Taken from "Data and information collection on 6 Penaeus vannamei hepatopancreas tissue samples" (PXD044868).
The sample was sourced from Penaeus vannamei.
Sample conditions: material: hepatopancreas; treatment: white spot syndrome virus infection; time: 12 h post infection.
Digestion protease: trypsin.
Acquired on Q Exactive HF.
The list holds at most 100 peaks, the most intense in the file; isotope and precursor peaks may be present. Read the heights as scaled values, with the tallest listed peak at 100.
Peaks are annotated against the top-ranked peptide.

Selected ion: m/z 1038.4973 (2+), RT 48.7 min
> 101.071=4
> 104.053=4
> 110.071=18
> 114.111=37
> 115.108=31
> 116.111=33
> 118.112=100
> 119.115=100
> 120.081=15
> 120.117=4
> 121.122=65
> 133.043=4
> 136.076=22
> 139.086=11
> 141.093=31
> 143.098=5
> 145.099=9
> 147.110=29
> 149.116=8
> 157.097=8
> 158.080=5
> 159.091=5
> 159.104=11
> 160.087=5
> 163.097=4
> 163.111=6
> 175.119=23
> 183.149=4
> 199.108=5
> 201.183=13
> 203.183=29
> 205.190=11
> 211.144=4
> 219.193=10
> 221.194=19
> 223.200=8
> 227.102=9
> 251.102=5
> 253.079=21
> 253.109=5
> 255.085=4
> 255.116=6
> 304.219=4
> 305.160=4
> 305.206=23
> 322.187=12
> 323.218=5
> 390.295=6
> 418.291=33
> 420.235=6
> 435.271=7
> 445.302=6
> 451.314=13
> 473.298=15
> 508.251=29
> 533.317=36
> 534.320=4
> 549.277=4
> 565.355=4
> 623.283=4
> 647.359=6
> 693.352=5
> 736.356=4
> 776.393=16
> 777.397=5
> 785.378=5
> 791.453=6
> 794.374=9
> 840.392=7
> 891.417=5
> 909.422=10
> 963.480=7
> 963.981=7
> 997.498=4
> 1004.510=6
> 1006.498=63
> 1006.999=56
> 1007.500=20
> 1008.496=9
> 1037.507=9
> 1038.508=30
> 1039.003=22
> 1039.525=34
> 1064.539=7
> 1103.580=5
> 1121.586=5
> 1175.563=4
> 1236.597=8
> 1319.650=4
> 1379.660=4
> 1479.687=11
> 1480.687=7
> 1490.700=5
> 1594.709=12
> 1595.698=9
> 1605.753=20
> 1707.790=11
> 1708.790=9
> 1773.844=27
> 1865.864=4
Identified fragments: 104.053: Imm-M | 114.111: tag reporter | 115.108: tag reporter | 116.111: tag reporter | 118.112: tag reporter | 119.115: tag reporter | 120.117: tag reporter | 121.122: tag reporter | 133.043: Imm-C(cam) | 175.119: y1 | 305.160: y2-NH3 | 322.187: y2 | 390.295: a1 | 418.291: b1 | 435.271: y3 | 533.317: b2 | 534.320: b2 iso1 | 693.352: b3 | 776.393: y6-CH4SO | 777.397: y6-CH4SO iso1 | 840.392: y6 | 891.417: b5-H2O | 909.422: b5 | 1006.498: parent-CH4SO++ | 1006.999: parent-CH4SO++ iso1 | 1007.500: parent-CH4SO++ iso2 | 1103.580: b7-H2O | 1121.586: b7 | 1236.597: b8 | 1319.650: y11-CH4SO | 1594.709: y13-CH4SO
Possible sequences:
#1 (+304.21)-IDC(+57.02)SEVIDEM(+15.99)ELFR - almost certain, 99%
Calculated mass: 2074.9858 Da | Precursor mass error: -2.8 ppm | Intensity explained: 50% | Backbone bonds with an ion: 9 of 13 | From protein: Oplophorus-luciferin 2-monooxygenase non-catalytic subunit (C7M84_006288, A0A3R7P4H1) | Position in protein: 66-79 | Protein's organism: Penaeus vannamei